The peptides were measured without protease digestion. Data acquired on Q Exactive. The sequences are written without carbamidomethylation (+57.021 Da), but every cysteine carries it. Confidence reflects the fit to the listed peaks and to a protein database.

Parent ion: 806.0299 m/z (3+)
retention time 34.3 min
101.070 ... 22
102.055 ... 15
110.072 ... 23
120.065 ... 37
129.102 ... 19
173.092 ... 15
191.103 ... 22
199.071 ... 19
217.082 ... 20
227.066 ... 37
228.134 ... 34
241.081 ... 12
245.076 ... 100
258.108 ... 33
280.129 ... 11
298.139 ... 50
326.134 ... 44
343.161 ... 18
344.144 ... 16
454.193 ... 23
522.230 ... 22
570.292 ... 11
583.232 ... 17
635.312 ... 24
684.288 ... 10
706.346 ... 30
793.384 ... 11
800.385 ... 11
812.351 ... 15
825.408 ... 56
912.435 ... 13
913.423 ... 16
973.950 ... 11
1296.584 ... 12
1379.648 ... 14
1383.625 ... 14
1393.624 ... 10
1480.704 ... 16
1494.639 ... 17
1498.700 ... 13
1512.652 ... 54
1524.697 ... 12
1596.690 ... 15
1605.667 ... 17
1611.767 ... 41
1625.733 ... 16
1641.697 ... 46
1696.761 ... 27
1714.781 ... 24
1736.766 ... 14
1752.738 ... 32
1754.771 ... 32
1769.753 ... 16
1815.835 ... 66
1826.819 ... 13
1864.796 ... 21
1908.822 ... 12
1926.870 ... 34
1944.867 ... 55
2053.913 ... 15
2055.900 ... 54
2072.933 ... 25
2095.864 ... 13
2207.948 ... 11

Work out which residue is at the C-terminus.
Threonine (T).

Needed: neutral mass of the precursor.
2415.068 Da, calculated as (m/z − 1.00728) × 3.

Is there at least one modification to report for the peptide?
No modifications to list.

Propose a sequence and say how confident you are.
EDVQETDTSQKDQSPASHEIAT
P(correct): 0.99

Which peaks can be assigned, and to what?
245.076: b2
1815.835: y17
825.408: y8
1944.867: y18
2055.900: y19-NH3
326.134: b3-H2O
227.066: b2-H2O
120.065: y1
1926.870: y18-H2O
228.134: int VQ
258.108: int QE
706.346: y13^2
1696.761: y16-H2O
2072.933: y19
635.312: int PASHEI
1714.781: y16
110.072: immonium H
454.193: b4-H2O
191.103: y2
101.070: immonium Q
522.230: int PASHE
217.082: a2
343.161: int DVQ
583.232: b5-H2O
1480.704: y14-H2O
344.144: b3
102.055: a1
173.092: y2-H2O
912.435: y9
2095.864: b19-NH3
1498.700: y14
2207.948: b20-H2O
800.385: y15^2
570.292: y5
684.288: b6-H2O

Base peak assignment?
mz=245.076; ion=b2; description=the first 2 residues (ED), charge 1+

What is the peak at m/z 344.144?
mz=344.144; ion=b3; description=the first 3 residues (EDV), charge 1+

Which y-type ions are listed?
y1, y2, y5, y8, y9, y13, y14, y15, y16, y17, y18 and y19.

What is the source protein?
Alpha-1-antitrypsin 1-1 (Serpina1a, P07758), residues 25 to 46 (shared; other genes: 4).